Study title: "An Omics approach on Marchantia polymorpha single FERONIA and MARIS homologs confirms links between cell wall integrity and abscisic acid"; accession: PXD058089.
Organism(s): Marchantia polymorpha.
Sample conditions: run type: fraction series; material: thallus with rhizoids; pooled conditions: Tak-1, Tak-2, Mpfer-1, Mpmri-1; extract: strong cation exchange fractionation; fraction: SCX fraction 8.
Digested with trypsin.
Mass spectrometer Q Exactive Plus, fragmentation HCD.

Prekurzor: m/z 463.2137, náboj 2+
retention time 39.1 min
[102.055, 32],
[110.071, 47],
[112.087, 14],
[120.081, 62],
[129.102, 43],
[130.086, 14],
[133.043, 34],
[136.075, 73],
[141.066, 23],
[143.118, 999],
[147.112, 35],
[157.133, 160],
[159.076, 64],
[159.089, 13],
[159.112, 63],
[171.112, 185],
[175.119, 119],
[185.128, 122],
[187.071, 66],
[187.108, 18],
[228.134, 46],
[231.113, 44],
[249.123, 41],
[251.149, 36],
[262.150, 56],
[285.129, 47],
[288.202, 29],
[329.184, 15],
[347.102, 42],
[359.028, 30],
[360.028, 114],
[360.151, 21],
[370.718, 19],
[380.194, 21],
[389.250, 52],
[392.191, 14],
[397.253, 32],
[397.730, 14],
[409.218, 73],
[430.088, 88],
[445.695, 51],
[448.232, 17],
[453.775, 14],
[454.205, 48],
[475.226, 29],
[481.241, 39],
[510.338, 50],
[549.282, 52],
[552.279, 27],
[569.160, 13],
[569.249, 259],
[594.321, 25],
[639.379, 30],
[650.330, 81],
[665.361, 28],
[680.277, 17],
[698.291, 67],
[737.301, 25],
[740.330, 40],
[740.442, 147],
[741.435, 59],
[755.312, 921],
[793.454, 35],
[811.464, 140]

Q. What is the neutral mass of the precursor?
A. 924.413 Da, found by subtracting 1.00728 from the m/z and multiplying the difference by 2.

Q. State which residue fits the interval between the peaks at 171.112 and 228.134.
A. The gap is 57.022, which matches glycine (G), residue mass 57.021.

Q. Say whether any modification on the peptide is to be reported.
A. Yes: carbamidomethylation on C5.

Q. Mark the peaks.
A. 175.119: y1+ +R, 262.150: y2+ +S, 409.218: y3+ +F, 569.249: y4+ +C(+57.02), 285.129: y4++, 698.291: y5+ +E, 755.312: y6+ +G, 171.112: b2+ +GI, 228.134: b3+ +G, 392.191: y3-NH3+, 680.277: y5-H2O+, 737.301: y6-H2O+, 143.118: a2+, 454.205: parent-H2O++, 159.076: internal GE-CO, 187.071: internal GE, 347.102: internal GEC(+57.02), 102.055: E immonium, 112.087: R-NH3 immonium, 120.081: F immonium, 133.043: C(cam) immonium

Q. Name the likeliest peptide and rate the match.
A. GIGEC(+57.02)FSR
Match confidence: firm